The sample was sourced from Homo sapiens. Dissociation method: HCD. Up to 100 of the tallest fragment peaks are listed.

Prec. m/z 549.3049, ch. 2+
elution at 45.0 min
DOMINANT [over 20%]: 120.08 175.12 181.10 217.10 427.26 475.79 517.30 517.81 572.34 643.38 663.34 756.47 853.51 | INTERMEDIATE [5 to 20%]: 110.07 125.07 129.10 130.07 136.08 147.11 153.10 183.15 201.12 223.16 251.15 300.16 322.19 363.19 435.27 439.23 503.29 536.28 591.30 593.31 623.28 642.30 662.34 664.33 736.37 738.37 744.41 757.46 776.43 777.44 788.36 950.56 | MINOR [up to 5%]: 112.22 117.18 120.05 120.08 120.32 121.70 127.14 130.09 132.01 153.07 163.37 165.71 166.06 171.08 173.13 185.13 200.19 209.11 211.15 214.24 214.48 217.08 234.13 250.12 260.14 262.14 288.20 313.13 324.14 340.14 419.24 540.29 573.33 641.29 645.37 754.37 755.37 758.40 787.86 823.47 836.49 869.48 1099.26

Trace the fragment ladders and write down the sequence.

Precursor at m/z 549.3049 and 2+, hence neutral mass 1096.595 Da.

y fragments, read from the C-terminus, starting with one water and one proton (19.018):
y1 175.12: +156.10 = R
y2 322.19: +147.07 = F
y3 435.27: +113.08 = L/I
y4 572.34: +137.07 = H
y5 643.38: +71.04 = A
y6 756.47: +113.09 = L/I
y7 853.51: +97.04 = P
y8 950.56: +97.05 = P
Last y ion to MH+: 147.04 = M(+15.99)

b series, read from the N-terminus, beginning at a proton (1.007):
b 663.34: +662.33 = an unresolved gap
b 776.43: +113.09 = L/I
From: last b ion; to: whole peptide (MH+ - H2O); difference: 303.16 = possibly F + R (order not shown)

The matched sequence, M[Oxidation]PPLAHIFR, has a theoretical mass of 1096.585 Da. Note that the steps do not separate L from I.

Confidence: near certain, 99%
Fragment annotation:
y7+: 853.51
precursor-CH4SO++ M+1: 517.81
precursor-CH4SO++: 517.30
y5+: 643.38
a2+: 217.10
y8++: 475.79
y4+: 572.34
y7++: 427.26
b6+: 663.34
b2-CH4SO+: 181.10
y1+: 175.12
y6+: 756.47
immonium F: 120.08
y8+: 950.56
internal PL-CO: 183.15
immonium H: 110.07
y2+: 322.19
internal HI: 251.15
b7+: 776.43
internal HI-CO: 223.16
y3+: 435.27
internal PLAH: 419.24
b7-H2O+: 758.40
y7-NH3+: 836.49
precursor-H2O++: 540.29
b3-H2O+: 324.14
a1+: 120.05
internal AH: 209.11
internal PL: 211.15
internal LA: 185.13